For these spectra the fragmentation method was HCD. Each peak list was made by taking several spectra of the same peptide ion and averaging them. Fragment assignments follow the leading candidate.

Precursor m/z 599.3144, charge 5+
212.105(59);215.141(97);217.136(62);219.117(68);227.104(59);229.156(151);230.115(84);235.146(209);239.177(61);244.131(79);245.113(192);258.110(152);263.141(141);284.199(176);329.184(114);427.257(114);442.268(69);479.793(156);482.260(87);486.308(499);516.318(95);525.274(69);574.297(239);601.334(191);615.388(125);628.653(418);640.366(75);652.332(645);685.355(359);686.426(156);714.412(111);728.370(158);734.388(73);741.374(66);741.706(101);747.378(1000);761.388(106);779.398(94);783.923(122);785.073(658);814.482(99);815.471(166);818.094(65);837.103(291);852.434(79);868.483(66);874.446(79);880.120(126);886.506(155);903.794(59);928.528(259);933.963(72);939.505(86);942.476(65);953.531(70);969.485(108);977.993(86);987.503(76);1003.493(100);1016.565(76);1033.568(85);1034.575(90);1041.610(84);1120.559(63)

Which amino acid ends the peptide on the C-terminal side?
R = arginine.

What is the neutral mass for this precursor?
Neutral mass: 2991.536 Da; formula: (m/z − 1.00728) × 5.

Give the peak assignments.
int(AEG) at 258.11, b3+ at 284.20, int(LLAE) at 427.26, y7++ at 479.79, y11+++ at 482.26, y12+++ at 525.27, y13+++ at 574.30, y14+++ at 628.65, b7+ at 640.37, y15+++ at 652.33, y16+++ at 685.36, y17+++ at 728.37, y18+++ at 747.38, y19+++ at 785.07, y20+++ at 818.09, y21+++ at 837.10, y13-NH3++ at 852.43, y22+++ at 880.12, y23+++ at 903.79, y14-NH3++ at 933.96, y14++ at 942.48, y15-NH3++ at 969.49, y15++ at 977.99, y18++ at 1120.56

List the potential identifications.
GLLAEGVLGEVAYFESHFDRFRPQVR
Probability correct: 0.99

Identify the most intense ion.
m/z: 747.378 | Ion: y18+++ | Description: the last 18 residues (GEVAYFESHFDRFRPQVR), charge 3+